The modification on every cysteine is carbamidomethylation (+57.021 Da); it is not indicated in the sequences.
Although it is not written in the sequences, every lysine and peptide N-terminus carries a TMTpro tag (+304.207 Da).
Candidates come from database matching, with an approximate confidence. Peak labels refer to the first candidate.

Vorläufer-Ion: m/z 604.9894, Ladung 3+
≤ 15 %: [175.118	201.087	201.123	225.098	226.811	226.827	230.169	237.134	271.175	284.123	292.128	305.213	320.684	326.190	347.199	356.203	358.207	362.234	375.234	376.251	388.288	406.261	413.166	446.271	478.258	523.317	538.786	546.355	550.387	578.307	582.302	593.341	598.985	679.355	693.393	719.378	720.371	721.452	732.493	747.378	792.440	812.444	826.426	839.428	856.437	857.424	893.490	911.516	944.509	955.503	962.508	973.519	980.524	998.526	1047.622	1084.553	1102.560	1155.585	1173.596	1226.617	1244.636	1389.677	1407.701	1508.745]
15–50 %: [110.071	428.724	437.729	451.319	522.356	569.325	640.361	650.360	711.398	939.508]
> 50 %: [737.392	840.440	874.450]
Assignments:
| m/z | ion |
|---|---|
| 110.071 | imm(H) |
| 175.118 | y_1 |
| 201.087 | int. AE |
| 201.123 | int. SL |
| 225.098 | int. HS |
| 237.134 | int. VH |
| 271.175 | y_2-NH3 |
| 292.128 | int. SGF |
| 305.213 | cleaved tag |
| 358.207 | y_3-NH3 |
| 375.234 | y_3 |
| 406.261 | b_1 |
| 428.724 | y_8-H2O++ |
| 437.729 | y_8++ |
| 446.271 | y_4 |
| 478.258 | y_9-H2O++ |
| 538.786 | b_7++ |
| 569.325 | b_2 |
| 582.302 | b_8++ |
| 593.341 | y_5 |
| 598.985 | prec-H2O+++ |
| 640.361 | b_3 |
| 650.360 | y_6 |
| 693.393 | b_4-H2O |
| 711.398 | b_4 |
| 719.378 | y_7-H2O |
| 720.371 | y_7-NH3 |
| 737.392 | y_7 |
| 812.444 | a_5 |
| 840.440 | b_5 |
| 856.437 | y_8-H2O |
| 857.424 | y_8-NH3 |
| 874.450 | y_8 |
| 911.516 | a_6 |
| 939.508 | b_6 |
| 955.503 | y_9-H2O |
| 973.519 | y_9 |
| 1084.553 | y_10-H2O |
| 1102.560 | y_10 |
| 1155.585 | y_11-H2O |
| 1173.596 | y_11 |
| 1226.617 | y_12-H2O |
| 1244.636 | y_12 |
| 1389.677 | y_13-H2O |
| 1407.701 | y_13 |
Hits:
1) TYAAEVHSGFASLR - very strong
Modified residues: only the fixed ones
Calculated monoisotopic mass: 1811.9491 Da
Explained intensity: 79%
Bond coverage: 12 of 13
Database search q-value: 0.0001
Source protein: Glutathione S-transferase family protein (gst, Q6MIC7)

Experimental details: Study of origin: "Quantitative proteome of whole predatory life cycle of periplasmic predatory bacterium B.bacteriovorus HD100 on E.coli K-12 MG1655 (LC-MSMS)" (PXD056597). Organism of origin: Bdellovibrio bacteriovorus HD100. Experimental condition: strain: HD100 and K-12 MG1655; material: cell pellet; genotype: wild type; medium: Ca/HEPES buffer. Protease used: trypsin. These spectra were measured on Orbitrap Fusion Lumos.